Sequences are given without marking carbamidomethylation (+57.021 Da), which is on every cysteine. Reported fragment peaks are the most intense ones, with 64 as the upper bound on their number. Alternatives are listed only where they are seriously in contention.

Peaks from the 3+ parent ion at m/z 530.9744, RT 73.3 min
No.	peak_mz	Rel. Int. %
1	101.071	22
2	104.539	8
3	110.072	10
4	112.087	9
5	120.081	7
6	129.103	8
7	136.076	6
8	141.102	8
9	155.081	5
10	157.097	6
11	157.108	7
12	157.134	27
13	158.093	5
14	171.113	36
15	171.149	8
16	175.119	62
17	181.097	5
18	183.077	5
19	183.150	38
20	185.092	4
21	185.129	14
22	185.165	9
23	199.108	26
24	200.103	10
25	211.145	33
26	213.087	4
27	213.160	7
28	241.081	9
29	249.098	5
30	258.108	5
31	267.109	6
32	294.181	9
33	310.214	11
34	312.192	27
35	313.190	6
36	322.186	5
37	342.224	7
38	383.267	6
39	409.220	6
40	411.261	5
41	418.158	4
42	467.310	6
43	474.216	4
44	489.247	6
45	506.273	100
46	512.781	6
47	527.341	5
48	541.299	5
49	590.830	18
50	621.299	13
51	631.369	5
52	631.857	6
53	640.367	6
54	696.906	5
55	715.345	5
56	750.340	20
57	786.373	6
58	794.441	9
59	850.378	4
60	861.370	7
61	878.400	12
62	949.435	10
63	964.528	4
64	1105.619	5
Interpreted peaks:
* 175.119 = y1
* 527.341 = y4
* 342.224 = y5 2+
* 512.781 = y8 2+
* 541.299 = y9 2+
* 590.830 = y10 2+
* 640.367 = y11 2+
* 696.906 = y12 2+
* 199.108 = b2
* 312.192 = b3
* 411.261 = b4
* 157.108 = y1-H2O
* 158.093 = y1-NH3
* 631.857 = y11-NH3 2+
* 181.097 = b2-H2O
* 294.181 = b3-H2O
* 171.113 = a2
* 383.267 = a4
* 310.214 = int PLV
* 112.087 = imm R-NH3
ID: TPLVVGEPDRPVRR
Confidence: 0.99
Next best: none
Modified residues: none | Share of listed intensity explained: 35% | Cleavages seen: 8 of 13 | Protein: Dinuclear metal center protein, YbgI family (L490_4691, A0ABR4RNV6) | Species: Bordetella bronchiseptica | Observed mass: 1589.901 Da | Order not fixed by the main ion series: T1-P2, E7-D9, P11-R13
Probably mixed in: LAQEDPSFR, 2+, precursor 531.76. Ions: b2 185.129, y2 322.186, y3 409.220, y4 506.273, y5 621.299, y6 750.340, y7 878.400, y8 949.435

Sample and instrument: Organism: Bordetella bronchiseptica. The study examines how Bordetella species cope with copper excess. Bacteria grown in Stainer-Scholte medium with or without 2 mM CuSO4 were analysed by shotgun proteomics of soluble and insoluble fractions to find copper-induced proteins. Conditions of this sample: material: cells; medium: Stainer-Scholte medium. The peptides result from digestion with trypsin. Spectrometer: Q Exactive.